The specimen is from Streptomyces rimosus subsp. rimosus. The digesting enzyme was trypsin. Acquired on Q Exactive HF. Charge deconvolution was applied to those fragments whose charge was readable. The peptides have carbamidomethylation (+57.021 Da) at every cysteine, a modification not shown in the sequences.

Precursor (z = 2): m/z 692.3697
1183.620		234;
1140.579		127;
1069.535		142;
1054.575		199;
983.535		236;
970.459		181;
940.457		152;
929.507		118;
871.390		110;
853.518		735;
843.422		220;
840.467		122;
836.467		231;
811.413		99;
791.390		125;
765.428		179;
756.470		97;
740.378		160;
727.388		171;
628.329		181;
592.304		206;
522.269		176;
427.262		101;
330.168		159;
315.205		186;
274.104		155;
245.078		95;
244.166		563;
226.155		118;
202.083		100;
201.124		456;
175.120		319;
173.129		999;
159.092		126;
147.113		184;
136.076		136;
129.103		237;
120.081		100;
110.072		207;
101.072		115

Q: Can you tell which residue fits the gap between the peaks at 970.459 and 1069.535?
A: Observed difference: 99.076. Matching residue: valine (V). Residue mass: 99.068.

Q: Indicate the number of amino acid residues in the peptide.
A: Its length is 13 residues.

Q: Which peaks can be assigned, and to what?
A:
- immonium H, 110.072
- immonium F, 120.081
- y1-H2O, 129.103
- y1, 147.113
- a2, 173.129
- b2, 201.124
- y2-H2O, 226.155
- y2, 244.166
- y3, 315.205
- b3, 330.168
- y11^2, 592.304
- y7, 765.428
- y8, 836.467
- b8, 871.390
- b9, 970.459
- y9, 983.535
- y10, 1054.575
- b10, 1069.535
- b11, 1140.579
- y11, 1183.620

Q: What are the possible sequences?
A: TVEAFAHDVVAPK (99%)

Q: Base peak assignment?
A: Identity of m/z 173.129: a2 - the first 2 residues (TV), charge 1+, minus CO.